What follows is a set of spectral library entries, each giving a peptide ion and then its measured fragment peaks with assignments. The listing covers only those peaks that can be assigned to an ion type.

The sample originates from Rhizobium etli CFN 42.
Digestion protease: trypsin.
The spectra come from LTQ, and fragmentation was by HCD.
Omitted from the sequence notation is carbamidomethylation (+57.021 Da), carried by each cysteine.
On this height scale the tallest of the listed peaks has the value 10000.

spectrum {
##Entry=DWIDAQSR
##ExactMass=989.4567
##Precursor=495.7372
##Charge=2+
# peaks
* m/z 158.093 intensidad 110 <y1-NH3>
* m/z 159.093 intensidad 290 <imm(W)>
* m/z 175.120 intensidad 759 <y1>
* m/z 201.124 intensidad 138 <internal-ID-CO>
* m/z 229.119 intensidad 221 <internal-ID>
* m/z 245.125 intensidad 148 <y2-NH3>
* m/z 262.152 intensidad 353 <y2>
* m/z 274.120 intensidad 8105 <a2>
* m/z 284.104 intensidad 2328 <b2-H2O>
* m/z 302.115 intensidad 5498 <b2>
* m/z 315.131 intensidad 126 <internal-DAQ>
* m/z 390.211 intensidad 487 <y3>
* m/z 415.199 intensidad 184 <b3>
* m/z 444.223 intensidad 122 <y4-NH3>
* m/z 461.249 intensidad 4248 <y4>
* m/z 558.265 intensidad 133 <y5-H2O>
* m/z 559.249 intensidad 219 <y5-NH3>
* m/z 576.276 intensidad 8696 <y5>
* m/z 671.348 intensidad 209 <y6-H2O>
* m/z 672.337 intensidad 207 <y6-NH3>
* m/z 689.360 intensidad 10000 <y6>
}
ID confidence: 0.99

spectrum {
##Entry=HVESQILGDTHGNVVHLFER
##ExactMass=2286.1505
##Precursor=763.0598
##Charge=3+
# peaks
* m/z 110.072 intensidad 6239 <imm(H)>
* m/z 175.120 intensidad 2037 <y1>
* m/z 209.141 intensidad 7711 <a2>
* m/z 237.136 intensidad 7585 <b2>
* m/z 304.162 intensidad 519 <y2>
* m/z 345.142 intensidad 623 <internal-ESQ>
* m/z 348.169 intensidad 1688 <b3-H2O>
* m/z 366.179 intensidad 922 <b3>
* m/z 451.232 intensidad 1182 <y3>
* m/z 458.226 intensidad 620 <internal-ESQI>
* m/z 535.793 intensidad 630 <y9++>
* m/z 563.260 intensidad 581 <b5-H2O>
* m/z 564.318 intensidad 1346 <y4>
* m/z 581.271 intensidad 1312 <b5>
* m/z 604.323 intensidad 2208 <y10++>
* m/z 609.300 intensidad 907 <b11++>
* m/z 637.812 intensidad 889 <b12++>
* m/z 654.847 intensidad 3359 <y11++>
* m/z 694.354 intensidad 1945 <b6>
* m/z 694.833 intensidad 1032 <b13++>
* m/z 701.376 intensidad 3424 <y5>
* m/z 740.872 intensidad 1689 <y13++>
* m/z 744.367 intensidad 1390 <b14++>
* m/z 757.057 intensidad 1058 <precursor-H2O+++>
* m/z 757.388 intensidad 2652 <precursor-NH3+++>
* m/z 793.904 intensidad 696 <b15++>
* m/z 797.415 intensidad 2160 <y14++>
* m/z 800.445 intensidad 2907 <y6>
* m/z 807.440 intensidad 1079 <b7>
* m/z 853.954 intensidad 1348 <y15++>
* m/z 899.516 intensidad 1337 <y7>
* m/z 909.478 intensidad 598 <y16-NH3++>
* m/z 917.984 intensidad 604 <y16++>
* m/z 961.501 intensidad 2495 <y17++>
* m/z 979.490 intensidad 2602 <b9>
* m/z 1013.559 intensidad 1562 <y8>
* m/z 1017.018 intensidad 1940 <y18-H2O++>
* m/z 1026.023 intensidad 10000 <y18++>
* m/z 1062.522 intensidad 687 <b10-H2O>
* m/z 1070.579 intensidad 6288 <y9>
* m/z 1075.558 intensidad 3296 <y19++>
* m/z 1080.537 intensidad 2112 <b10>
* m/z 1207.640 intensidad 1717 <y10>
* m/z 1308.683 intensidad 1029 <y11>
* m/z 1480.734 intensidad 1856 <y13>
* m/z 1593.813 intensidad 764 <y14>
}
ID confidence: 0.99

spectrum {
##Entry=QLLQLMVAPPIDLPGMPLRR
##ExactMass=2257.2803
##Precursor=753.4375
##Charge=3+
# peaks
* m/z 175.120 intensidad 1300 <y1>
* m/z 214.156 intensidad 3196 <a2>
* m/z 224.141 intensidad 1183 <b2-H2O>
* m/z 225.125 intensidad 565 <b2-NH3>
* m/z 242.151 intensidad 4741 <b2>
* m/z 337.225 intensidad 662 <b3-H2O>
* m/z 338.209 intensidad 1526 <b3-NH3>
* m/z 355.236 intensidad 3562 <b3>
* m/z 373.193 intensidad 371 <internal-QLM>
* m/z 413.742 intensidad 536 <y7++>
* m/z 423.226 intensidad 2336 <internal-PPID>
* m/z 465.285 intensidad 1002 <b4-H2O>
* m/z 466.268 intensidad 1869 <b4-NH3>
* m/z 470.284 intensidad 4800 <y8++>
* m/z 483.296 intensidad 927 <b4>
* m/z 541.360 intensidad 288 <y4>
* m/z 578.369 intensidad 419 <b5-H2O>
* m/z 579.354 intensidad 1926 <b5-NH3>
* m/z 596.380 intensidad 434 <b5>
* m/z 632.867 intensidad 608 <y11++>
* m/z 672.881 intensidad 1628 <y12-NH3++>
* m/z 681.394 intensidad 8745 <y12++>
* m/z 709.410 intensidad 354 <b6-H2O>
* m/z 710.397 intensidad 379 <b6-NH3>
* m/z 716.913 intensidad 6260 <y13++>
* m/z 747.435 intensidad 3613 <precursor-H2O+++>
* m/z 766.447 intensidad 6436 <y14++>
* m/z 808.482 intensidad 341 <b7-H2O>
* m/z 831.968 intensidad 10000 <y15++>
* m/z 879.518 intensidad 685 <b8-H2O>
* m/z 888.510 intensidad 7632 <y16++>
* m/z 939.562 intensidad 3850 <y8>
* m/z 943.536 intensidad 504 <y17-H2O++>
* m/z 944.028 intensidad 2125 <y17-NH3++>
* m/z 952.540 intensidad 4724 <y17++>
* m/z 1009.082 intensidad 5244 <y18++>
* m/z 1264.728 intensidad 359 <y11>
* m/z 1301.741 intensidad 316 <b12-H2O>
* m/z 1344.756 intensidad 530 <y12-NH3>
* m/z 1361.784 intensidad 615 <y12>
}
ID confidence: 0.99

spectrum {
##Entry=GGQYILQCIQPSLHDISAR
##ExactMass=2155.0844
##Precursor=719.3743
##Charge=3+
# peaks
* m/z 110.072 intensidad 828 <imm(H)>
* m/z 115.051 intensidad 616 <b2>
* m/z 136.077 intensidad 971 <imm(Y)>
* m/z 175.120 intensidad 2908 <y1>
* m/z 243.110 intensidad 3008 <b3>
* m/z 378.180 intensidad 995 <a4>
* m/z 402.183 intensidad 2374 <internal-LQC>
* m/z 406.174 intensidad 1785 <b4>
* m/z 446.272 intensidad 793 <y4>
* m/z 498.271 intensidad 1323 <y9++>
* m/z 519.259 intensidad 910 <b5>
* m/z 553.789 intensidad 1198 <y10-NH3++>
* m/z 561.305 intensidad 799 <y5>
* m/z 698.360 intensidad 1225 <y6>
* m/z 698.857 intensidad 1371 <y12++>
* m/z 753.879 intensidad 875 <y13-H2O++>
* m/z 754.377 intensidad 1642 <y13-NH3++>
* m/z 819.432 intensidad 1187 <y14++>
* m/z 898.479 intensidad 861 <y8>
* m/z 995.532 intensidad 10000 <y9>
* m/z 1106.568 intensidad 1230 <y10-NH3>
* m/z 1123.593 intensidad 2460 <y10>
* m/z 1236.675 intensidad 1506 <y11>
* m/z 1396.709 intensidad 1151 <y12>
}
ID confidence: 0.99

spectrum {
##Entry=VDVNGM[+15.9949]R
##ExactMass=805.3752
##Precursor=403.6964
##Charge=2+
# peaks
* m/z 112.088 intensidad 583 <imm(R-NH3)>
* m/z 158.093 intensidad 1156 <y1-NH3>
* m/z 175.120 intensidad 7507 <y1>
* m/z 187.109 intensidad 4467 <a2>
* m/z 215.104 intensidad 4695 <b2>
* m/z 315.179 intensidad 1637 <y3-CH4SO>
* m/z 371.699 intensidad 622 <precursor-CH4SO++>
* m/z 379.178 intensidad 1932 <y3>
* m/z 429.223 intensidad 6222 <y4-CH4SO>
* m/z 476.194 intensidad 728 <y4-NH3>
* m/z 493.221 intensidad 4803 <y4>
* m/z 528.291 intensidad 8670 <y5-CH4SO>
* m/z 592.290 intensidad 4280 <y5>
* m/z 643.319 intensidad 10000 <y6-CH4SO>
* m/z 690.289 intensidad 584 <y6-NH3>
* m/z 707.317 intensidad 4692 <y6>
}
ID confidence: 0.99

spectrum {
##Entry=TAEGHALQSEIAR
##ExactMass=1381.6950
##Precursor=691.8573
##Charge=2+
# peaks
* m/z 110.072 intensidad 907 <imm(H)>
* m/z 145.098 intensidad 1371 <a2>
* m/z 158.093 intensidad 159 <y1-NH3>
* m/z 167.093 intensidad 370 <internal-GH-CO>
* m/z 173.093 intensidad 1897 <b2>
* m/z 175.120 intensidad 1820 <y1>
* m/z 195.088 intensidad 852 <internal-GH>
* m/z 209.104 intensidad 560 <internal-HA>
* m/z 229.131 intensidad 313 <y2-NH3>
* m/z 246.157 intensidad 1046 <y2>
* m/z 266.126 intensidad 785 <internal-GHA>
* m/z 302.137 intensidad 294 <b3>
* m/z 324.131 intensidad 643 <internal-EGH>
* m/z 359.241 intensidad 1018 <y3>
* m/z 379.210 intensidad 287 <internal-GHAL>
* m/z 395.169 intensidad 516 <internal-AEGH>
* m/z 468.222 intensidad 2266 <a5>
* m/z 478.206 intensidad 900 <b5-H2O>
* m/z 488.285 intensidad 436 <y4>
* m/z 496.217 intensidad 2354 <b5>
* m/z 512.742 intensidad 157 <b10++>
* m/z 512.782 intensidad 3387 <y9++>
* m/z 539.260 intensidad 988 <a6>
* m/z 541.293 intensidad 2995 <y10++>
* m/z 549.242 intensidad 667 <b6-H2O>
* m/z 567.255 intensidad 2472 <b6>
* m/z 575.318 intensidad 2485 <y5>
* m/z 596.811 intensidad 1444 <y11-H2O++>
* m/z 605.815 intensidad 2324 <y11++>
* m/z 641.333 intensidad 1064 <y12++>
* m/z 652.343 intensidad 164 <a7>
* m/z 662.330 intensidad 266 <b7-H2O>
* m/z 680.339 intensidad 1266 <b7>
* m/z 682.852 intensidad 2586 <precursor-H2O++>
* m/z 685.367 intensidad 381 <y6-H2O>
* m/z 686.349 intensidad 405 <y6-NH3>
* m/z 703.377 intensidad 3646 <y6>
* m/z 808.395 intensidad 679 <b8>
* m/z 816.461 intensidad 7194 <y7>
* m/z 870.474 intensidad 318 <y8-NH3>
* m/z 887.498 intensidad 10000 <y8>
* m/z 1006.463 intensidad 303 <b10-H2O>
* m/z 1024.467 intensidad 311 <b10>
* m/z 1024.567 intensidad 1367 <y9>
* m/z 1081.579 intensidad 2382 <y10>
* m/z 1137.559 intensidad 415 <b11>
* m/z 1192.611 intensidad 145 <y11-H2O>
* m/z 1208.604 intensidad 389 <b12>
* m/z 1210.621 intensidad 1306 <y11>
}
ID confidence: 0.99